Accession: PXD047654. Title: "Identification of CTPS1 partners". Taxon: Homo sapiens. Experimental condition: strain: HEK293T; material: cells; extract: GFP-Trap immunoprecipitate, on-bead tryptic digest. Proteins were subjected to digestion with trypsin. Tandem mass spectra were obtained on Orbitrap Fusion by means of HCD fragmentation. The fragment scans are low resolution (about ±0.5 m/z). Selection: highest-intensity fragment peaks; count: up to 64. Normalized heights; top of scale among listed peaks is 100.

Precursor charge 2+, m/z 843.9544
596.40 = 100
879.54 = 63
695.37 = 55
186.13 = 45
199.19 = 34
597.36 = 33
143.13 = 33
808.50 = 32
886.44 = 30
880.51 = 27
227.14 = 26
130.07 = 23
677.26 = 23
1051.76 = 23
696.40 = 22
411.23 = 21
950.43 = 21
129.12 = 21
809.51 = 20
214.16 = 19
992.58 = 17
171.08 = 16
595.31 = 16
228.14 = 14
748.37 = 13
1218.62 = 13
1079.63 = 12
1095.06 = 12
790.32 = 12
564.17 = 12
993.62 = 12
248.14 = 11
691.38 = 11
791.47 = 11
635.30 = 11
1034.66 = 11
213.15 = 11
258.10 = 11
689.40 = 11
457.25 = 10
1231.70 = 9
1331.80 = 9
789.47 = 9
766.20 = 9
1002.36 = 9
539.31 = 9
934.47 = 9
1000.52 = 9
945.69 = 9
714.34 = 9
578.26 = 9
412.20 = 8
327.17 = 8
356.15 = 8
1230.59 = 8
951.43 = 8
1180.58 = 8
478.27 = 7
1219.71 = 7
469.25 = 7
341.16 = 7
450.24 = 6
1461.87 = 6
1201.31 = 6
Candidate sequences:
* LLETC[+47.9847]SIALVGKYTK | probable
Mods: trioxidation on C5 | Cleavages seen: 12 of 14 | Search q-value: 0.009 | Species: Homo sapiens
What each peak is:
248.14,y2
411.23,y3
539.31,y4
596.40,y5
695.37,y6
808.50,y7
879.54,y8
992.58,y9
1079.63,y10
1230.59,y11
1331.80,y12
227.14,b2
356.15,b3
457.25,b4
129.12,y1-H2O
130.07,y1-NH3
578.26,y5-H2O
677.26,b6-H2O
790.32,b7-H2O
199.19,a2
412.20,y3+i
597.36,y5+i
696.40,y6+i
809.51,y7+i
880.51,y8+i
993.62,y9+i